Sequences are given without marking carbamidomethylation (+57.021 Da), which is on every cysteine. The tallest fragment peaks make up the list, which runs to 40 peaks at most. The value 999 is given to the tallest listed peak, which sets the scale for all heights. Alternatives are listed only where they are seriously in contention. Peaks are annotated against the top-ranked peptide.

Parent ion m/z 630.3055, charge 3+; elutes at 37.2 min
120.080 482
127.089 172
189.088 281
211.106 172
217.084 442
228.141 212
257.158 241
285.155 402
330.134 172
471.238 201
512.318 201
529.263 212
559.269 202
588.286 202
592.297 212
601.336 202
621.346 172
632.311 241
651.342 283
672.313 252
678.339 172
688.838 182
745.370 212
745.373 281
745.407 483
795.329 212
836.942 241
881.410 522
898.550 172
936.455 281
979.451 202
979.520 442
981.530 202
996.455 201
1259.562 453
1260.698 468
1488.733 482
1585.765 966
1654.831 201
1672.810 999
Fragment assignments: y4 = 632.311, y5 = 745.407, y7 = 979.520, y11 = 1488.733, y12 = 1585.765, y12^3 = 529.263, y13 = 1672.810, b2 = 217.084, y13-H2O = 1654.831, a2 = 189.088, imm F = 120.080
Likeliest peptide: SESPPFQHAYLYFFR [0.90]
Chemical formula: C92H121N21O23; Calculated monoisotopic mass: 1887.8944 Da; Share of listed intensity explained: 42%; Cleavages seen: 6 of 14; Observed mass: 1887.895 Da; Order taken from the database: S1-E2, P5-H8, A9-Y10, Y12-R15

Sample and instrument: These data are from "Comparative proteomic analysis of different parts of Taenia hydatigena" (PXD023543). Source organism: Taenia hydatigena. The enzyme used for digestion was trypsin. Run on TripleTOF 5600.